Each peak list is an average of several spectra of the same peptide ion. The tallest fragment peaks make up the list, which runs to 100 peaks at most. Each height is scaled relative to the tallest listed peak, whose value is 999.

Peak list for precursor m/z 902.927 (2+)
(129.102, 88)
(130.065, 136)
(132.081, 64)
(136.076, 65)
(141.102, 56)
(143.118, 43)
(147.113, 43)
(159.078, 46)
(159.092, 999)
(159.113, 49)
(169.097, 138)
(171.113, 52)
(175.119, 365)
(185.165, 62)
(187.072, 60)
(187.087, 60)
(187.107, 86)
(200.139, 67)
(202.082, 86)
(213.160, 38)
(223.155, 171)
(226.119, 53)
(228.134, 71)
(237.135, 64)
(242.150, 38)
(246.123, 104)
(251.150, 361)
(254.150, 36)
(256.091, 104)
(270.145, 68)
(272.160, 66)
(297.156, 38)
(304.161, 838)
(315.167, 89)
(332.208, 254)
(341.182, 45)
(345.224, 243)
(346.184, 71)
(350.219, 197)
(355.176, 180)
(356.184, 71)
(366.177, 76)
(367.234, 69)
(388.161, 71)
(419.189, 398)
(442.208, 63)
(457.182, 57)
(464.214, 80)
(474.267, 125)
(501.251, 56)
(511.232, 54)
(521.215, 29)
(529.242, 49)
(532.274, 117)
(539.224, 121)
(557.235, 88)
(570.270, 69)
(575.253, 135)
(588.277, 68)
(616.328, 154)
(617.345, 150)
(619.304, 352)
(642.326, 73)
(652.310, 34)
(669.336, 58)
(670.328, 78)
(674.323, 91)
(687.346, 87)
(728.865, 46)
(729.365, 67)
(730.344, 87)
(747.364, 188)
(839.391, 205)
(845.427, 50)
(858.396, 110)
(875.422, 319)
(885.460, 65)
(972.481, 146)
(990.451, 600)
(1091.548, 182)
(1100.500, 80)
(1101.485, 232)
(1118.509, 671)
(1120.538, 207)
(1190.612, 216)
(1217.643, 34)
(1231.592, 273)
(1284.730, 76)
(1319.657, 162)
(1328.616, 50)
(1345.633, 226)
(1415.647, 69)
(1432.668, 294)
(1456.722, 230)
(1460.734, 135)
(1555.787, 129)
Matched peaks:
159.092 imm. W
159.113 a(2)
169.097 b(2)-18
175.119 y(1)
187.107 b(2)
200.139 int(NL-28)
202.082 int(SN)
228.134 int(NL)
242.150 int(LQ)
297.156 int(SNL-18)
304.161 y(2)
315.167 int(SNL)
355.176 b(3)-18
356.184 b(3)-18 iso1
388.161 int(WSN)
419.189 y(3)
442.208 b(4)-18
501.251 int(WSNL)
532.274 y(4)
557.235 b(5)-17
619.304 y(5)
669.336 b(6)-18
687.346 b(6)
730.344 y(6)-17
747.364 y(6)
858.396 y(7)-17
875.422 y(7)
990.451 y(8)
1100.500 y(9)-18
1101.485 y(9)-17
1118.509 y(9)
1231.592 y(10)
1328.616 y(11)-17
1345.633 y(11)
1415.647 y(12)-17
1432.668 y(12)
Proposed peptide: VSWSNLQDQQSIDER
Probability correct: 99%
Calculated mass: 1803.8388 Da
Cleavages seen: 13 of 14
From protein: UPF0304 protein YfbU (yfbU, P0A8W8)
Location: 74-88
Protein's organism: Escherichia coli

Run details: Sample organism: Escherichia coli. Method used for fragmentation: HCD.